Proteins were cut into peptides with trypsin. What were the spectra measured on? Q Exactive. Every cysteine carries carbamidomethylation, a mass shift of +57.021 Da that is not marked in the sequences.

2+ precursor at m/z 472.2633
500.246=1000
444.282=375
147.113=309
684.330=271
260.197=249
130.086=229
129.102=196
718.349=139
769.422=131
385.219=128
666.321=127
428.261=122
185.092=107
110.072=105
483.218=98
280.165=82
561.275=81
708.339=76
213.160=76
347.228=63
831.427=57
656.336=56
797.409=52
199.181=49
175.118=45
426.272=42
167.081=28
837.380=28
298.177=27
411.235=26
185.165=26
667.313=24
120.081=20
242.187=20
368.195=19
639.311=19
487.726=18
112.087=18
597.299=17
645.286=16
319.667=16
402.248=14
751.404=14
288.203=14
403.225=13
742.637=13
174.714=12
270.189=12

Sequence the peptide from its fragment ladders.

The precursor ion at m/z 472.2633 carries charge 2+, so its neutral mass is 942.512 Da.

y ions read from the C-terminal end; the starting point is water plus a proton (19.018):
y1 147.113: +128.095 = K
y2 260.197: +113.084 = L/I
y3 347.228: +87.031 = S
y4 444.282: +97.054 = P
Remainder from the last y ion to MH+: 499.24 = a stretch that the mass alone does not identify

The b ladder begins at 1.007 (a proton) and is read from the N-terminus:
b2 270.189: +269.182 = a gap, perhaps L/I + R
b3 385.219: +115.030 = D
b4 500.246: +115.027 = D
b5 597.299: +97.053 = P
b6 684.330: +87.031 = S
b7 797.409: +113.079 = L/I
Last b ion to whole peptide (MH+, less water): 128.10 = K

Putting the steps together: <269.182>DDPSLK. This is not a full sequence. Read L as L or I.

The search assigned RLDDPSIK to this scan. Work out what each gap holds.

269.182 = RL (calculated 269.185)
Peptide mass: 942.513 Da (calculated).

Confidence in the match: 99%
Peak labels:
  500.25 b4
  444.28 y4
  147.11 y1
  684.33 b6
  260.20 y2
  130.09 y1-NH3
  129.10 y1-H2O
  769.42 a7
  385.22 b3
  666.32 b6-H2O
  185.09 int. PS
  483.22 b4-NH3
  280.17 int. PSI-H2O
  347.23 y3
  656.34 a6
  797.41 b7
  426.27 y4-H2O
  167.08 int. PS-H2O
  298.18 int. PSI
  242.19 y2-H2O
  368.20 b3-NH3
  112.09 imm R-NH3
  597.30 b5
  270.19 b2